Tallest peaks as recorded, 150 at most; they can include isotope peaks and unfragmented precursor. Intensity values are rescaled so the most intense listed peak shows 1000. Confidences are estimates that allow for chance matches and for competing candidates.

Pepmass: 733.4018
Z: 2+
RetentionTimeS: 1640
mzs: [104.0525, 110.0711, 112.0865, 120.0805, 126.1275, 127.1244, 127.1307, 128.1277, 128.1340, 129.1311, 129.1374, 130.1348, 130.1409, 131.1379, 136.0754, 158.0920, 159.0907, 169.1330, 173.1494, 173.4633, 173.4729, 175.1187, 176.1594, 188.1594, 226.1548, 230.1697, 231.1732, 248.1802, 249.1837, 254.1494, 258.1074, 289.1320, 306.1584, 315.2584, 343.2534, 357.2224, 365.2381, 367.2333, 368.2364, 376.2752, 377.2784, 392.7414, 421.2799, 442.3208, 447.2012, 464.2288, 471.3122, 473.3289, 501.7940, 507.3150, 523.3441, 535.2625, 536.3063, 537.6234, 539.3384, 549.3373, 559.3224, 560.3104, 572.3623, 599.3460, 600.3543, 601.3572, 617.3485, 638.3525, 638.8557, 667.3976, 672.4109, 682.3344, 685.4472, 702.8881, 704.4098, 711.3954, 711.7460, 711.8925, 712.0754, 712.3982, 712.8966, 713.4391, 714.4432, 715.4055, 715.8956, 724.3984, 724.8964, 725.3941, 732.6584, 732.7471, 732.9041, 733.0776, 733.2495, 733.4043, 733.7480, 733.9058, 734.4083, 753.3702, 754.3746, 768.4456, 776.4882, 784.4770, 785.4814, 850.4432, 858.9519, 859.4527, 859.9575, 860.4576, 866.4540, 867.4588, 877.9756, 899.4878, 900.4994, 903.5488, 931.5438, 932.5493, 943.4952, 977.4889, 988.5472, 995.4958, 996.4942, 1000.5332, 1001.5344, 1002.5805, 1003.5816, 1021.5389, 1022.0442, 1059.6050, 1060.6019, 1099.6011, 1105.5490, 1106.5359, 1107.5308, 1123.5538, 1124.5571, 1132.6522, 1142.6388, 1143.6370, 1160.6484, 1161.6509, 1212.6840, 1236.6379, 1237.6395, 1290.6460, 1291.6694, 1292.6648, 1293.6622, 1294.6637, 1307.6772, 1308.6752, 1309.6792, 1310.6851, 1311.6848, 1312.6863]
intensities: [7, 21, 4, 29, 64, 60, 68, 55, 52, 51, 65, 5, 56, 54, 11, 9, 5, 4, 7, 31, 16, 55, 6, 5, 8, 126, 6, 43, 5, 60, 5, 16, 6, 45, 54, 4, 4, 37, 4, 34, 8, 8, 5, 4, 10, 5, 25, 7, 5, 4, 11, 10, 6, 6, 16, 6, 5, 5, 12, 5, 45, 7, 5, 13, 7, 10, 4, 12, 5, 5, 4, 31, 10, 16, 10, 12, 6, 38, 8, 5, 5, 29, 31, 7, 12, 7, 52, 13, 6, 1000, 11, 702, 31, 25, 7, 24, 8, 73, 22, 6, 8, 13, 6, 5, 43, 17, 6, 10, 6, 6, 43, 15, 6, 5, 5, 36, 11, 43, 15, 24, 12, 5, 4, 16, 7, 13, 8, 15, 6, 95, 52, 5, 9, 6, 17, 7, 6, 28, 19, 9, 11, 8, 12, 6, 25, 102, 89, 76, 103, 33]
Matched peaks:
175.1187 y1 +R
306.1584 y2 +M
464.2288 y4 +GT
535.2625 y5 +A
682.3344 y6 +F
753.3702 y7 +A
866.4540 y8 +L
995.4958 y9 +E
1123.5538 y10 +Q
343.2534 b1 +(+229.16)-I
471.3122 b2 +Q
600.3543 b3 +E
713.4391 b4 +L
784.4770 b5 +A
931.5438 b6 +F
1002.5805 b7 +A
1059.6050 b8 +G
1160.6484 b9 +T
158.0920 y1-17
289.1320 y2-17
447.2012 y4-17
977.4889 y9-18
1105.5490 y10-18
1106.5359 y10-17
1142.6388 b9-18
315.2584 a1
572.3623 a3
685.4472 a4
903.5488 a6
1132.6522 a9
724.3984 parent-18^2
724.8964 parent-17^2
733.4043 parent^2
258.1074 internal-QE
104.0525 imm. M
112.0865 imm. R-17
120.0805 imm. F
230.1697 whole tag
126.1275 tag reporter
127.1244 tag reporter
127.1307 tag reporter
128.1277 tag reporter
128.1340 tag reporter
129.1311 tag reporter
129.1374 tag reporter
130.1348 tag reporter
130.1409 tag reporter
131.1379 tag reporter
231.1732 whole tag+i
601.3572 b3+i
714.4432 b4+i
725.3941 parent-17^2+i
733.9058 parent^2+i
734.4083 parent^2+2i
754.3746 y7+i
785.4814 b5+i
867.4588 y8+i
932.5493 b6+i
996.4942 y9+i
1003.5816 b7+i
1060.6019 b8+i
1107.5308 y10-17+i
1124.5571 y10+i
1143.6370 b9-18+i
1161.6509 b9+i
Candidates:
  (+229.16)-IQELAFAGTMR	confident, 99%
Formula: C62[13C]4H109N16[15N]O18S | Calculated mass: 1464.7962 Da | Precursor mass error: -4.9 ppm | Share of listed intensity explained: 72% | Bonds covered: 10 of 10 | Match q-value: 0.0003 | Protein: Presequence protease, mitochondrial (CTHT_0066280, G0SGG8) | Organism: Chaetomium thermophilum | Measured neutral mass: 1464.789 Da | Residues whose order the peaks leave open: none

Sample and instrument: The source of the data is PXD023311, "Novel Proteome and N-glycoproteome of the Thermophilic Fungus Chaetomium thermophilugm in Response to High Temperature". Taxon: Thermochaetoides thermophila. The protein sample was treated with trypsin for digestion. Precursors were fragmented using HCD; instrument: Q Exactive Plus.